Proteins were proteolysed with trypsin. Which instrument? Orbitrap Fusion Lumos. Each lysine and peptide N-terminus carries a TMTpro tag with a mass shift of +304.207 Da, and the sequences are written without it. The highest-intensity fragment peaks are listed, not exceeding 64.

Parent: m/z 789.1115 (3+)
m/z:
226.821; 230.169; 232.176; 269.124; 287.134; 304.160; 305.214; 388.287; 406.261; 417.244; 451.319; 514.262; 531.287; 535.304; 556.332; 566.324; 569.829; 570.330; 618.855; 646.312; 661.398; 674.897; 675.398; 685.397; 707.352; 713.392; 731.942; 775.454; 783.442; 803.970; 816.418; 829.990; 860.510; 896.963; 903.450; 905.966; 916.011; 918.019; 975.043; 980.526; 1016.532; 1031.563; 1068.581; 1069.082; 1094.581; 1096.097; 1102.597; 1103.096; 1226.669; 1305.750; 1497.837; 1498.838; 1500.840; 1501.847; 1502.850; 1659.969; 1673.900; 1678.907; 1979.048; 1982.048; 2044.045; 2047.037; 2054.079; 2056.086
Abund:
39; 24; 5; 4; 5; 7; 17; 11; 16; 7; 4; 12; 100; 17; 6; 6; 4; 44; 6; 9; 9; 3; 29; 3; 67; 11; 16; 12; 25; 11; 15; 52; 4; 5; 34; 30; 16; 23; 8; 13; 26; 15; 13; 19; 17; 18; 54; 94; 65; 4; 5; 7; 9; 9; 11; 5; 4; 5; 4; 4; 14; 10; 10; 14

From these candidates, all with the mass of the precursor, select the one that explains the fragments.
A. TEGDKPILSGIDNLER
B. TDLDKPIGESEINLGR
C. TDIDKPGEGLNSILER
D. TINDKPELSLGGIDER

Candidate A.

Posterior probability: 0.99
Labelled peaks: 287.134 y_2-NH3, 304.160 y_2, 305.214 tag ion, 406.261 b_1, 417.244 y_3, 514.262 y_4-NH3, 531.287 y_4, 535.304 b_2, 570.330 b_5²⁺, 618.855 b_6²⁺, 646.312 y_5, 675.398 b_7²⁺, 707.352 b_4, 731.942 b_8²⁺, 775.454 b_9²⁺, 803.970 b_10²⁺, 816.418 y_7, 829.990 y_12²⁺, 860.510 b_11²⁺, 903.450 y_8, 916.011 y_14²⁺, 918.019 b_12²⁺, 975.043 b_13²⁺, 980.526 y_15²⁺, 1016.532 y_9, 1096.097 b_15²⁺, 1226.669 y_11